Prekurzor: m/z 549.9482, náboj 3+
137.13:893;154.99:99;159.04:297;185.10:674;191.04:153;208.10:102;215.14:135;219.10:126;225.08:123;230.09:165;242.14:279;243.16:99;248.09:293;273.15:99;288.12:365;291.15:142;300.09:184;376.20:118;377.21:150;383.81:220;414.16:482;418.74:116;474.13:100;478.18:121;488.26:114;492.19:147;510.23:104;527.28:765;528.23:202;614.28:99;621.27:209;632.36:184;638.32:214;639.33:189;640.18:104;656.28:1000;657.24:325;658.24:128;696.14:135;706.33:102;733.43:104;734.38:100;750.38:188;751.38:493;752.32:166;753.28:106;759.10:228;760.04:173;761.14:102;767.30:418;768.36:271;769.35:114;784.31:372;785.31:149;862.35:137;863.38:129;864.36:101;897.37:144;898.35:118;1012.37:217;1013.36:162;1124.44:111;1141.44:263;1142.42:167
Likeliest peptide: LQEK[+8.0142]EDLQELNDR[+10.0083] (99%)
Modified residues: a heavy SILAC label on K4 and a heavy SILAC label on R13 | Formula: C55[13C]12H112N14[15N]6O27 | Monoisotopic mass: 1646.8230 Da | Mass error: -0.2 ppm | Residues whose order the peaks leave open: L1-Q2, E3-K4
Peak labels: y1 (185.10), b2-NH3 (225.08), b2 (242.14), y2 (300.09), b6++ (376.20), y3 (414.16), y4-NH3 (510.23), y4 (527.28), y4 iso1 (528.23), y5-H2O (638.32), y5 (656.28), y5 iso1 (657.24), b6 (751.38), b6 iso1 (752.32), y6 (784.31), y6 iso1 (785.31), y7 (897.37), y8 (1012.37), y8 iso1 (1013.36), y9-NH3 (1124.44), y9 (1141.44), y9 iso1 (1142.42)

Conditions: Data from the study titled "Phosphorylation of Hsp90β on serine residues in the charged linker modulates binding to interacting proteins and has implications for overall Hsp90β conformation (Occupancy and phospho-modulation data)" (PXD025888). Sample: Homo sapiens. For these measurements the instrument was Orbitrap Fusion. Low-resolution MS/MS; allow 0.5 m/z on fragment masses.